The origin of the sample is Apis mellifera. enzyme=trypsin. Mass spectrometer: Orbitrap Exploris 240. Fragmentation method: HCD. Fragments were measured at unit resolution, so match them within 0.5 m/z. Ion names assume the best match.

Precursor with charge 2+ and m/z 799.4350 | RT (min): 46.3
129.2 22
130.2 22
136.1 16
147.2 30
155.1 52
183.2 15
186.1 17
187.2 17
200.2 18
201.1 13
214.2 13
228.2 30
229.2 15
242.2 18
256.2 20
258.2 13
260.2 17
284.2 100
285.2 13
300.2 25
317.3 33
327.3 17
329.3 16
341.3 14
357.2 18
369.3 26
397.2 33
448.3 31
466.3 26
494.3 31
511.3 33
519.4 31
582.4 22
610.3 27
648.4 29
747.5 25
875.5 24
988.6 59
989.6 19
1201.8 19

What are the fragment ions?
129.2 [y1-H2O]; 147.2 [y1]; 155.1 [b2]; 242.2 [y2-H2O]; 256.2 [a3]; 260.2 [y2]; 284.2 [b3]; 300.2 [y3-NH3]; 317.3 [y3]; 369.3 [a4]; 397.2 [b4]; 448.3 [y4]; 494.3 [b5-NH3]; 511.3 [b5]; 519.4 [y5]; 582.4 [a6]; 610.3 [b6]; 648.4 [y6]; 747.5 [y7]; 875.5 [y8]; 988.6 [y9]; 989.6 [y9 iso1]; 1201.8 [y11]

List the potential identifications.
PGELNVLQVEAMGLK
Probability: 99%

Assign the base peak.
Ion: b3. m/z: 284.2. Corresponds to the first 3 residues (PGE), charge 1+.

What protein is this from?
Nucleoplasmin-like protein isoform X1 (102655896, A0A7M7H195), residues 55 to 69.